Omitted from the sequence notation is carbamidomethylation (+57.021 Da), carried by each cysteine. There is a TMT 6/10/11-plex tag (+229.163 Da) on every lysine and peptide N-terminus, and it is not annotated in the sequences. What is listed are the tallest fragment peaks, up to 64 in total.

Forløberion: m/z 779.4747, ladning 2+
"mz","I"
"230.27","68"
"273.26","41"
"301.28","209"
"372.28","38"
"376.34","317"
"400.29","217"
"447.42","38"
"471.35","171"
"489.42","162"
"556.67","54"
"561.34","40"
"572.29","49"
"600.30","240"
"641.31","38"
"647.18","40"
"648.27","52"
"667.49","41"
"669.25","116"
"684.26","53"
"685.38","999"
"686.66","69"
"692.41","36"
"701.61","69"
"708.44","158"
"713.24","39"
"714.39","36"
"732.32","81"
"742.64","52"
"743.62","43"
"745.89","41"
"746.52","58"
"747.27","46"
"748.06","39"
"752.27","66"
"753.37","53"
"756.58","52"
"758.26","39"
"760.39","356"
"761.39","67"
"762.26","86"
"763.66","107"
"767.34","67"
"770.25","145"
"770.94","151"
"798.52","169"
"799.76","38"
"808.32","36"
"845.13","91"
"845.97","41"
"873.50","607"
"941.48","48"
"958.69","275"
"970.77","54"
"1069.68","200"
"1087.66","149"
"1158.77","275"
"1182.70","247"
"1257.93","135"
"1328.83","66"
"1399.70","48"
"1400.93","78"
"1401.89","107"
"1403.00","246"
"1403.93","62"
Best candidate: AVAECLPVLK [99%]
Chemical formula: C65[13C]8H126N14[15N]2O18S
Monoisotopic mass: 1556.9366 Da
Error: -1.1 ppm
Intensity explained: 62%
Protein match: Glyceraldehyde-3-phosphate dehydrogenase (GAPDH3, A0SNX1)
Residues: 230-239
Neutral mass: 1556.935 Da
Stretches of unproven order: P7-V8
Fragment ions: a1 = 273.26, b1 = 301.28, a2 = 372.28, y1 = 376.34, b2 = 400.29, b3 = 471.35, y2 = 489.42, b4 = 600.30, y4-H2O = 667.49, y4 = 685.38, b5 = 760.39, b5 M+1 = 761.39, y5 = 798.52, b6 = 873.50, y6 = 958.69, b8 or y7-H2O = 1069.68, y7 = 1087.66, y8 = 1158.77, b9 = 1182.70, y9 = 1257.93

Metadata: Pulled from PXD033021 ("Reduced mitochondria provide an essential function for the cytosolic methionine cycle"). Origin (species): Paratrimastix pyriformis. Recorded for this sample: material: cells; tmt channels: differential centrifugation subcellular fractions (LOPIT). Protease: trypsin. Setup: Orbitrap Fusion, CID. Low-resolution MS/MS; allow 0.5 m/z on fragment masses.